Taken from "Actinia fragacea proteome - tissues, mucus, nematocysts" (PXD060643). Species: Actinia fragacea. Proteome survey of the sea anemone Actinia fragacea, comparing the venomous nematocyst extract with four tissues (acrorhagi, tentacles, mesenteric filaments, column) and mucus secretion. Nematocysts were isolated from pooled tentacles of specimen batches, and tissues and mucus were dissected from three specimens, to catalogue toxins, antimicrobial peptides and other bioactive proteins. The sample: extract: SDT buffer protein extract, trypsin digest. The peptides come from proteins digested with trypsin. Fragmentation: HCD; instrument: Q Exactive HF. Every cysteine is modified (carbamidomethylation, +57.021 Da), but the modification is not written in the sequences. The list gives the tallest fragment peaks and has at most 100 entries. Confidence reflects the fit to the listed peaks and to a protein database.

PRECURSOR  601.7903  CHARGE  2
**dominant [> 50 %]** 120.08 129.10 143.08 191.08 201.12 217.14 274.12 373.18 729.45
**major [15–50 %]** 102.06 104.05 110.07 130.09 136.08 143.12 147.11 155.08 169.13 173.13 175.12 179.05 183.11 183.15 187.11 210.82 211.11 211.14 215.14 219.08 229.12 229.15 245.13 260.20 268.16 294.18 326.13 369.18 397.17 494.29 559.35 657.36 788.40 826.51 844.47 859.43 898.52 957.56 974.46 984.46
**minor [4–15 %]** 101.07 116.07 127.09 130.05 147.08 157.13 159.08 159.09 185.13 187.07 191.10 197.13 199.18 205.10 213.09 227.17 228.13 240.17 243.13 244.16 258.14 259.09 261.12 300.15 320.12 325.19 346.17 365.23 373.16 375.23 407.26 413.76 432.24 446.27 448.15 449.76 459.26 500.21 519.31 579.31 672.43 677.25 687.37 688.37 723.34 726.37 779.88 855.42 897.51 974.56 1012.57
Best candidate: EVDAMYSLFK
Match confidence: 99%
Runners-up: -
Precursor error: -2.4 ppm
Bond coverage: 8 of 9
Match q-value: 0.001
Protein match: Dynein heavy chain 10, axonemal-like (LOC116304786, A0A6P8IU36)
Location: 694-703
Precursor neutral mass: 1201.566 Da
Identified fragments: 147.11: y1, 294.18: y2, 407.26: y3, 494.29: y4, 657.36: y5, 788.40: y6, 859.43: y7, 974.46: y8, 229.12: b2, 129.10: y1-H2O, 130.09: y1-NH3, 211.11: b2-H2O, 326.13: b3-H2O, 397.17: b4-H2O, 102.06: a1, 201.12: a2, 104.05: imm M, 120.08: imm F, 136.08: imm Y